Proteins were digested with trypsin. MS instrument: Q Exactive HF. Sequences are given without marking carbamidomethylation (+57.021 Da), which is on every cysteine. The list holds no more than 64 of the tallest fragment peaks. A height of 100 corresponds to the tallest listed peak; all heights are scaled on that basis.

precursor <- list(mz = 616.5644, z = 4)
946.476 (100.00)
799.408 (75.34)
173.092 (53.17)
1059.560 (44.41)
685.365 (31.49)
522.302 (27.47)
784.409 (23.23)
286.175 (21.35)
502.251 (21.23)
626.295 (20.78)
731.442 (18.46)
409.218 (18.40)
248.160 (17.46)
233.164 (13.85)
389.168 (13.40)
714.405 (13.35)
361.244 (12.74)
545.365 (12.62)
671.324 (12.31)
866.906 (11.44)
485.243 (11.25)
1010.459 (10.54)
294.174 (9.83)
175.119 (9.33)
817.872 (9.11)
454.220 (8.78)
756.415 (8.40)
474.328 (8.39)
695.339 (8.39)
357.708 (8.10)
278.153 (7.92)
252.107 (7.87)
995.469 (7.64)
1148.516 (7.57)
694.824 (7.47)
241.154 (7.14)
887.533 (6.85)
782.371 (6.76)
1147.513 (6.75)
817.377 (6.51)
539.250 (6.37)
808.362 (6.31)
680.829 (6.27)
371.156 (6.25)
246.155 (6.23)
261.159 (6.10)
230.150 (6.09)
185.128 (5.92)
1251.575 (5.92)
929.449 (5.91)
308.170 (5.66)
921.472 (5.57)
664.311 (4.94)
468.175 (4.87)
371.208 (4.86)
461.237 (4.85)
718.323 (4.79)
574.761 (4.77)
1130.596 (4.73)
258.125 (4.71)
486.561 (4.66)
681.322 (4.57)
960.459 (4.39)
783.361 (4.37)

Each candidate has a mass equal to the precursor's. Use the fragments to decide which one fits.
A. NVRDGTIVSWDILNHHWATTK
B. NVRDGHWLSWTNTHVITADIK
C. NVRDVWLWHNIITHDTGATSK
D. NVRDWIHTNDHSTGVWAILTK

The answer is D, NVRDWIHTNDHSTGVWAILTK.

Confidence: probable, 90%
Peak labels: b6 (784.409), b10++ (626.295), y6 (731.442), y2 (248.160), y3 (361.244), y5 (545.365), b5 (671.324), b15++ (866.906), b4 (485.243), b14++ isotope (817.872), a6 (756.415), y4 (474.328), y6-NH3++ (357.708), b17++ (995.469), b11++ (694.824), y8 (887.533), b14++ (817.377), b14-H2O++ (808.362), y2-H2O (230.150), b10 (1251.575), b7 (921.472), internal WAI (371.208), b7++ (461.237)
Probably mixed in: NHHLIVLAEGVMHGEEFAAQMK/4 at m/z 616.06, with b2 (252.107), y2 (278.153), b3 (389.168), b4 (502.251), b6 (714.405), y9 (1010.459), y10 (1147.513)